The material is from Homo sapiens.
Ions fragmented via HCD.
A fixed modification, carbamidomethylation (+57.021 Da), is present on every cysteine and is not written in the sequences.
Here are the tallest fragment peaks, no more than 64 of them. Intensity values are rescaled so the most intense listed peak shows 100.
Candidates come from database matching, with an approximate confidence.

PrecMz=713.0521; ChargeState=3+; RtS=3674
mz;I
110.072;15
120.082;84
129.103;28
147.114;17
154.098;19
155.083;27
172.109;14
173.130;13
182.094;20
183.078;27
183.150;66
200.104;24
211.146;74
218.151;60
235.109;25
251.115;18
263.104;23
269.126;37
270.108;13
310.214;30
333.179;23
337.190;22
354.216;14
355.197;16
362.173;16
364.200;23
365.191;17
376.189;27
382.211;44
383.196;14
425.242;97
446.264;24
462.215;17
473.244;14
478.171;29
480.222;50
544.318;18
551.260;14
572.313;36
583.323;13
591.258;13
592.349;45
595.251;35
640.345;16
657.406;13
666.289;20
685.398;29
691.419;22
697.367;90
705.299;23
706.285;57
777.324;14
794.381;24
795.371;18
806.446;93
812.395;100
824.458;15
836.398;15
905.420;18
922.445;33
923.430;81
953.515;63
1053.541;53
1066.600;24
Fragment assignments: {"812.395": "y8", "425.242": "int. PLVD", "806.446": "b8-H2O", "697.367": "y7", "120.082": "imm F", "923.430": "y9-NH3", "211.146": "int. LP", "183.150": "int. LP-CO", "953.515": "b9-H2O", "218.151": "y2", "1053.541": "y10", "592.349": "b6-H2O", "382.211": "b4-H2O", "269.126": "b3-H2O", "572.313": "int. PLVDF", "922.445": "y9-H2O", "310.214": "int. PLV", "685.398": "int. PLVDFI", "129.103": "y1-H2O", "376.189": "int. DFI", "183.078": "b2-NH3", "235.109": "int. DF-CO", "1066.600": "b10-H2O", "794.381": "y8-H2O", "200.104": "b2", "446.264": "y4", "263.104": "int. DF", "333.179": "y3", "691.419": "b7-H2O", "182.094": "b2-H2O", "795.371": "y8-NH3", "462.215": "y9-NH3++", "147.114": "y1", "640.345": "y6", "362.173": "int. VDF", "110.072": "imm H", "824.458": "b8", "172.109": "a2", "383.196": "b4-NH3", "270.108": "b3-NH3", "583.323": "y5"}
Best candidate: QASLPLVDFIIQN[Deamidated]GGHLDAK [very high]
Molecular formula: C96H153N25O30
Precursor error: +6.1 ppm
Bonds covered: 11 of 19
From protein: Arf-GAP with SH3 domain, ANK repeat and PH domain-containing protein 3 (ASAP3, Q8TDY4)
Species: Homo sapiens